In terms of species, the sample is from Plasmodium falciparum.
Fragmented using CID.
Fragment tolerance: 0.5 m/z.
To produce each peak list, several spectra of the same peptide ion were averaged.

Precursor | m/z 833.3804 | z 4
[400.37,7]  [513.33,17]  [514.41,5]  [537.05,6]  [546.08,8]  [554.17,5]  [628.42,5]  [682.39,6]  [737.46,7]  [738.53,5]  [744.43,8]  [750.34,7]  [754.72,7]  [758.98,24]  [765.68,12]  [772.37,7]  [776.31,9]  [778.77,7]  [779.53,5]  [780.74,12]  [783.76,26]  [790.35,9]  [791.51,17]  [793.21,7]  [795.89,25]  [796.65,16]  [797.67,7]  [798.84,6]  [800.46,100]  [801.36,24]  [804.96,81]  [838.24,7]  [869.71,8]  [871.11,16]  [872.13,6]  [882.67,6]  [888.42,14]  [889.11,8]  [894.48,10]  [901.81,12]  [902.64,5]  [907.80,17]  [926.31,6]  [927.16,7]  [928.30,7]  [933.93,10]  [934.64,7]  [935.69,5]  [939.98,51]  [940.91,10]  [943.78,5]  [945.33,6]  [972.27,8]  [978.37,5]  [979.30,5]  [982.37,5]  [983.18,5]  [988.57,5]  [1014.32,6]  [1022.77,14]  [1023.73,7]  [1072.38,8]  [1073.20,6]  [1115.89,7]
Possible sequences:
* NSSQHS[+79.9663]VGSHSVSSQEHKKEHSTHDLPAGR (prob. 0.35)
* NSSQHSVGS[+79.9663]HSVSSQEHKKEHSTHDLPAGR (prob. 0.20)
* NSSQHSVGSHS[+79.9663]VSSQEHKKEHSTHDLPAGR (prob. 0.15)
* NS[+79.9663]SQHSVGSHSVSSQEHKKEHSTHDLPAGR (prob. 0.10)
The peaks do not settle the modification site.
Fragment ions for the first candidate:
| m/z | ion |
|---|---|
| 400.37 | y4 |
| 513.33 | y5 |
| 628.42 | y6 |
| 1022.77 | y18++ |
| 744.43 | y20+++ |
| 554.17 | b5 |
| 901.81 | b24+++ |
| 871.11 | y24+++ or y15++ |
| 514.41 | y5 13C |